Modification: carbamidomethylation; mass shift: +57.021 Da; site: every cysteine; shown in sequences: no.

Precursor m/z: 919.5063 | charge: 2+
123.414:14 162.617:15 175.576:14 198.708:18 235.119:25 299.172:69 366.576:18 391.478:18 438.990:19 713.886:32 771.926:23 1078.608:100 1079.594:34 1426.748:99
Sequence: AINLPHNPHLIDLAGSR [0.60]
Peak annotations:
- 1078.608: y10
- 1426.748: y13
- 713.886: y13^2
- 299.172: b3
- 235.119: PH internal

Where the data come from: Species listed for the study: Spodoptera frugiperda and Trichoplusia ni. Cell pellets lysed by sonication in RapiGest, reduced/alkylated, TCA precipitated, LysC/trypsin digested, HLB desalted, offline high-pH RP fractionation into 10 pooled fractions; nanoLC-MS/MS DDA HCD on Orbitrap Fusion Lumos. Sample details: strain: High Five; material: cells; extract: tryptic peptides, high pH reversed-phase prefractionated; method: MaxQuant Andromeda peak list, HCD FTMS. The sample was digested using trypsin. Processing: isotope clusters collapsed and converted to charge 1; other peaks left as measured.